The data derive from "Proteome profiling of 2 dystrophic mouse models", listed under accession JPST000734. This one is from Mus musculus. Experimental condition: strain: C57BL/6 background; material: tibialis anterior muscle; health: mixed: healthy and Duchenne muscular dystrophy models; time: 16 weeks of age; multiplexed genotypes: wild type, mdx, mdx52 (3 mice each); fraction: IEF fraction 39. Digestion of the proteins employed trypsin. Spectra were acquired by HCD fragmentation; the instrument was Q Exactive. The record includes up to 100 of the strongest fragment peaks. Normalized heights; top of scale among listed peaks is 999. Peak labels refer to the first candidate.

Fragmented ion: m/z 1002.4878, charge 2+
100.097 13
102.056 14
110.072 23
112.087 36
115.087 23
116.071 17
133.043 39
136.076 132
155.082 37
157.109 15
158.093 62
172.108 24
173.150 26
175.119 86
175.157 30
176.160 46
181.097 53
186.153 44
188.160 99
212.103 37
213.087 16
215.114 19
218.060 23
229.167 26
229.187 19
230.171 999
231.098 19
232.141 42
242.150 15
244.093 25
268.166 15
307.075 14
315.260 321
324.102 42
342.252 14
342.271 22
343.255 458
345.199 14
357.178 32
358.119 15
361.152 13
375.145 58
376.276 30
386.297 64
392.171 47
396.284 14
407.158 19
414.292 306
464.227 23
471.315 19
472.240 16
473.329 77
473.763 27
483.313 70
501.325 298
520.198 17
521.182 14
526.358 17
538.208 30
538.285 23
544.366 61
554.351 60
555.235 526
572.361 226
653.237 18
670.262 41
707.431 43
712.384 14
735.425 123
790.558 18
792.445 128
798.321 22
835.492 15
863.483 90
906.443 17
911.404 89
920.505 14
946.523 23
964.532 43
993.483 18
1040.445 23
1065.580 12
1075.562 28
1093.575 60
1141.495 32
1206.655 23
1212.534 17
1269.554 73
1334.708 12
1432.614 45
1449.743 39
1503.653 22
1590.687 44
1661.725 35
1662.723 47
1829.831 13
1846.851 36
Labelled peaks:
* 102.056 = Imm-E
* 112.087 = Imm-R-NH3
* 133.043 = Imm-C(cam)
* 136.076 = Imm-Y
* 157.109 = y(1)-H2O
* 158.093 = y(1)-NH3
* 175.119 = y(1)
* 213.087 = internal-TE-H2O
* 215.114 = y(2)-NH3
* 218.060 = internal-C[+57.0215]G
* 230.171 = cleaved tag
* 231.098 = internal-TE
* 232.141 = y(2)
* 242.150 = internal-LQ
* 244.093 = internal-QD
* 315.260 = a(1)
* 324.102 = internal-YC[+57.0215]
* 343.255 = b(1)
* 357.178 = internal-LQD
* 375.145 = y(3)-NH3
* 386.297 = a(2)
* 392.171 = y(3)
* 396.284 = b(2)-H2O
* 407.158 = internal-QDY
* 414.292 = b(2)
* 472.240 = internal-TELQ
* 473.329 = a(3)
* 483.313 = b(3)-H2O
* 501.325 = b(3)
* 538.208 = y(4)-NH3
* 544.366 = a(4)
* 554.351 = b(4)-H2O
* 555.235 = y(4)
* 572.361 = b(4)
* 653.237 = y(5)-NH3
* 670.262 = y(5)
* 707.431 = a(5)
* 735.425 = b(5)
* 792.445 = b(6)
* 798.321 = y(6)
* 835.492 = a(7)
* 863.483 = b(7)
* 911.404 = y(7)
* 946.523 = b(8)-H2O
* 964.532 = b(8)
* 993.483 = precursor-H2O^2+
* 1040.445 = y(8)
* 1065.580 = a(9)
* 1075.562 = b(9)-H2O
* 1093.575 = b(9)
* 1141.495 = y(9)
* 1206.655 = b(10)
* 1212.534 = y(10)
* 1269.554 = y(11)
* 1334.708 = b(11)
* 1432.614 = y(12)
* 1449.743 = b(12)
* 1503.653 = y(13)
* 1590.687 = y(14)
* 1661.725 = y(15)
* 1662.723 = y(15) M+1
Top hit: [+229.1629]-LASAYGATELQDYC[+57.0215]GR 0.99
Chemical formula: C83[13C]4H135N22[15N]O29S
Mass error: -0.5 ppm
Explained intensity: 86%
Bonds covered: 15 of 15
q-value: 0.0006
Observed mass: 2002.961 Da
Order taken from the database: none